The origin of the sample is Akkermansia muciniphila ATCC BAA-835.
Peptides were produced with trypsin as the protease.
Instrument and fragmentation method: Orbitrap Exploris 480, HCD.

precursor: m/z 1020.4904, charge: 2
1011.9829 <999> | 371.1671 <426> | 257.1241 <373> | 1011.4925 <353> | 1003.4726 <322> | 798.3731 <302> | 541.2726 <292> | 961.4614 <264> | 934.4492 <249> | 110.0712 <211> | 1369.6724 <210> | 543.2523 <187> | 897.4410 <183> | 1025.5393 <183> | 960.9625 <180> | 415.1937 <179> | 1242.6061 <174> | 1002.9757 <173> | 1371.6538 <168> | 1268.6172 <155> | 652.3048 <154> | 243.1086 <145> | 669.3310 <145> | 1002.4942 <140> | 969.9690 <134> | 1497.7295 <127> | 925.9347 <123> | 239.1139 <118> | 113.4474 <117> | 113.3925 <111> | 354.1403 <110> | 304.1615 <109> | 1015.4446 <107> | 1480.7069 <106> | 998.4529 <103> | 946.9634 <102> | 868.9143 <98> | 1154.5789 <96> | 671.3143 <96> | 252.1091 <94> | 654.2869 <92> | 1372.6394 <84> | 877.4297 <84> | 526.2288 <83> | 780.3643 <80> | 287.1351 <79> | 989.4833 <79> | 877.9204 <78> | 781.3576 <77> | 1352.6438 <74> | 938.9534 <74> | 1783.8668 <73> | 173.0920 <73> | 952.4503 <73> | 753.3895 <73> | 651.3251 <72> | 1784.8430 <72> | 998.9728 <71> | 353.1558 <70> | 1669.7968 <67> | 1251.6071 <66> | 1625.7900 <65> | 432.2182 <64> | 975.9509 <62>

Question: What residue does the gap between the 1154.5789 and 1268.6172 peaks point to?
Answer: Taking the difference yields 114.0383, in agreement with asparagine (N), residue mass 114.0429.

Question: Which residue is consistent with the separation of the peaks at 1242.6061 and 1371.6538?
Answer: The peaks are 129.0477 apart, matching glutamate (E) with residue mass 129.0426.

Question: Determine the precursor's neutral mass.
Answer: Evaluating 2 × (m/z − 1.00728) gives 2038.966 Da.

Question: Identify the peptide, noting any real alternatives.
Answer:
1. TANQQQTNEKVEQGINHT [0.99]

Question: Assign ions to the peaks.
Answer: 110.07 immonium H, 173.09 b2+, 239.11 y2-H2O+, 243.11 internal NQ, 252.11 internal NH, 257.12 y2+, 287.14 b3+, 353.16 y3-H2O+, 354.14 y3-NH3+, 371.17 y3+, 415.19 b4+, 526.23 b5-NH3+, 541.27 y5+, 543.25 b5+, 651.33 y6-H2O+, 652.30 y6-NH3+, 654.29 b6-NH3+, 669.33 y6+, 671.31 b6+, 780.36 y7-H2O+, 798.37 y7+, 868.91 y15-NH3++, 877.43 y15++, 897.44 y8+, 925.93 y16-NH3++, 934.45 y16++, 952.45 b17-NH3++, 960.96 b17++, 961.46 y17-NH3++, 969.97 y17++, 1011.49 p-H2O++, 1011.98 p-NH3++, 1015.44 b9+, 1025.54 y9+, 1154.58 y10+, 1242.61 b11+, 1251.61 y11-NH3+, 1268.62 y11+, 1352.64 y12-NH3+, 1369.67 y12+, 1371.65 b12+, 1480.71 y13-NH3+, 1497.73 y13+, 1625.79 y14+, 1783.87 b16+

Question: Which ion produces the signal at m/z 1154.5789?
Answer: The peak at m/z 1154.5789 is assigned to y10+, which represents the last 10 residues (EKVEQGINHT), charge 1+.

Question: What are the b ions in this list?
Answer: b2, b3, b4, b5, b6, b9, b11, b12, b16 and b17.

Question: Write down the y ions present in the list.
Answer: y2, y3, y5, y6, y7, y8, y9, y10, y11, y12, y13, y14, y15, y16 and y17.